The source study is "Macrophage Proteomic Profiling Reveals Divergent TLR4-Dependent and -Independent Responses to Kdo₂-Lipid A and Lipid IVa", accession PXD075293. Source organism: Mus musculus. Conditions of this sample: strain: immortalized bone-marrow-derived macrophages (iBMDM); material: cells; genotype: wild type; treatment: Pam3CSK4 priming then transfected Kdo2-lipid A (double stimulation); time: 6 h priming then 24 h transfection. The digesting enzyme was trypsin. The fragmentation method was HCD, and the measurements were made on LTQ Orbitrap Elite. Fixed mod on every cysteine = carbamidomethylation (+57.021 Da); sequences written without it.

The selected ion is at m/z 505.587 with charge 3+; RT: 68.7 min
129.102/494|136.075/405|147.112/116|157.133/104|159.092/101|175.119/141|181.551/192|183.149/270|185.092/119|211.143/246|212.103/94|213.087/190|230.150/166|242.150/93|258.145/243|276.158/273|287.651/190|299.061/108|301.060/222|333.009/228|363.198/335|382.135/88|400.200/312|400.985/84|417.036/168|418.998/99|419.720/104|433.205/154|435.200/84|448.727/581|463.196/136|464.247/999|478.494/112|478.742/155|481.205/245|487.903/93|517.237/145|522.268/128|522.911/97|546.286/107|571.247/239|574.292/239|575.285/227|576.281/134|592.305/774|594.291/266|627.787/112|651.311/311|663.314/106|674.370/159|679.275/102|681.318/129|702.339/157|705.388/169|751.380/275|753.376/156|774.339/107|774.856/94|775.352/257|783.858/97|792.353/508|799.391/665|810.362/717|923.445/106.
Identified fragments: 175.119 = y1, 287.651 = y5-H2O^2+, 363.198 = y3, 382.135 = b3, 463.196 = b4-H2O, 464.247 = y4, 481.205 = b4, 574.292 = y5-H2O, 576.281 = b5-H2O, 592.305 = y5, 594.291 = b5, 663.314 = b6-H2O, 681.318 = b6, 705.388 = y6, 792.353 = b7-H2O, 810.362 = b7, 923.445 = b8
Candidates, best first:
- EHDVLSELQTSTR, 0.99
Modifications: none
Elemental formula: C62H103N19O25
Matched intensity: 37%
Species: Mus musculus
Precursor neutral mass: 1513.739 Da